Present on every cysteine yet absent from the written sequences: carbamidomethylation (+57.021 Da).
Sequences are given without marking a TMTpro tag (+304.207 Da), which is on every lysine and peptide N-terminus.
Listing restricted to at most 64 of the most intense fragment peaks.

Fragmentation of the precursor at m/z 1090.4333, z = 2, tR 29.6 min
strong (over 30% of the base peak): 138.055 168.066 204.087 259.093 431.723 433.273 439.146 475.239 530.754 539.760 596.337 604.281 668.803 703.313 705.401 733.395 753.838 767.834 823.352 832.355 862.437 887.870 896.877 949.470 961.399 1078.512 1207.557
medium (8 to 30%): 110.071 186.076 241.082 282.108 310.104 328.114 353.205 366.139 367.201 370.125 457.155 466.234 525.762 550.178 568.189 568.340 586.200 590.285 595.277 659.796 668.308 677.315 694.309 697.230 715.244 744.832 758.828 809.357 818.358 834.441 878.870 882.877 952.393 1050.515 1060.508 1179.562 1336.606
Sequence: QYHESEEES[Phospho]EEEEAA
Assignment confidence: 99%
Not ruled out: none in contention
Modified residues: phosphorylation on S9 | Calculated monoisotopic mass: 2178.8439 Da | Precursor mass error: +3.7 ppm | Bonds covered: 8 of 14 | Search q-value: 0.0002 | Residues the ladder does not order: S9-A15
What each peak is:
mz,ion
433.273,b1 +Q
596.337,b2 +Y
733.395,b3 +H
862.437,b4 +E
949.470,b5 +S
1078.512,b6 +E
1207.557,b7 +E
604.281,b7²⁺
1336.606,b8 +E
668.803,b8²⁺
1060.508,b6-H2O
595.277,b7-H2O²⁺
659.796,b8-H2O²⁺
703.313,b9-H3PO4²⁺
767.834,b10-H3PO4²⁺
832.355,b11-H3PO4²⁺
896.877,b12-H3PO4²⁺
961.399,b13-H3PO4²⁺
568.340,a2
705.401,a3
834.441,a4
1050.515,a6
1179.562,a7
241.082,int. EE-H2O
259.093,int. EE
110.071,imm(H)

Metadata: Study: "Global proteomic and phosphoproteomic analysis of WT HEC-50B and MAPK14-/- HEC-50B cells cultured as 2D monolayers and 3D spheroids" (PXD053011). The sample comes from Homo sapiens. Sample conditions: strain: HEC-50B; material: cells; time: 12 days culture; extract: phosphopeptides (Fe-NTA enrichment); mixed conditions: wild type and MAPK14 knockout, 2D monolayer and 3D spheroid; fraction: 4. The peptides result from digestion with trypsin. Measured on Orbitrap Exploris 480 (HCD).